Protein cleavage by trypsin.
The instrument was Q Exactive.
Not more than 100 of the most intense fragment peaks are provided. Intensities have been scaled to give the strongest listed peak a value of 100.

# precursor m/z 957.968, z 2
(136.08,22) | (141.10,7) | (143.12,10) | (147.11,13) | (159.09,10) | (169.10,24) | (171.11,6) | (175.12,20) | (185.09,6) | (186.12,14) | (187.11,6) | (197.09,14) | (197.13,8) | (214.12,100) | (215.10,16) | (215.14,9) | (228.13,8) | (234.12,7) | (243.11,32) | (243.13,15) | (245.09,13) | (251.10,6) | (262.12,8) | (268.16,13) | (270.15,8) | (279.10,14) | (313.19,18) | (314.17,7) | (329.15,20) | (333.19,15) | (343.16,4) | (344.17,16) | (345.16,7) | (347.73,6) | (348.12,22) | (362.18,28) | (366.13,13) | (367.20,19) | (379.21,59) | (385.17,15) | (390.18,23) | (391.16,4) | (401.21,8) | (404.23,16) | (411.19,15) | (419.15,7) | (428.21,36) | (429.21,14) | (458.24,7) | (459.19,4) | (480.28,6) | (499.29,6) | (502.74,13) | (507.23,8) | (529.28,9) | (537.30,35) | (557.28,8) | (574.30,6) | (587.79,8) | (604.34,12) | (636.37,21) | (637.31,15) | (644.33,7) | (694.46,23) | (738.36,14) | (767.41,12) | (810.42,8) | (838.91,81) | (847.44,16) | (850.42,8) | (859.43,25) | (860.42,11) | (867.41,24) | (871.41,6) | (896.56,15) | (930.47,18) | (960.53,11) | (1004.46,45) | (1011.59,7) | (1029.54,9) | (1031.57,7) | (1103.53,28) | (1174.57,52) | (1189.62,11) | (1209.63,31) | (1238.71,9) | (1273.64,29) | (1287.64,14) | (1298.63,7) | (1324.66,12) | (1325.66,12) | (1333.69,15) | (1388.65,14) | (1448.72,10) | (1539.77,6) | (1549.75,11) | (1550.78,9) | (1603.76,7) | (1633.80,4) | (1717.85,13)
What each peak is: Imm-Y 136.08, y1 147.11, a2 186.12, b2-17 197.09, b2 214.12, internal GIG 228.13, b3 313.19, internal VDV 314.17, internal NVD 329.15, internal PM[Oxidation]V 344.17, y3 367.20, b4-17 411.19, b4 428.21, internal VDPM[Oxidation] 459.19, y4 480.28, internal PM[Oxidation]VY 507.23, y5 537.30, y6 636.37, y11^2+ 637.31, y7 767.41, y8 930.47, y9 1029.54, y11-64 1209.63, y11 1273.64, y12-64 1324.66, y12-64 13C 1325.66, y12 1388.65
Possible sequences:
#1 VNVDVDPM[Oxidation]VYMVGIGYK (confidence 99%)
Elemental formula: C86H135N19O26S2 | Calculated monoisotopic mass: 1913.9267 Da | Explained intensity: 33% | Order not shown by the fragments: V1-N2, P7-M8, G15-Y16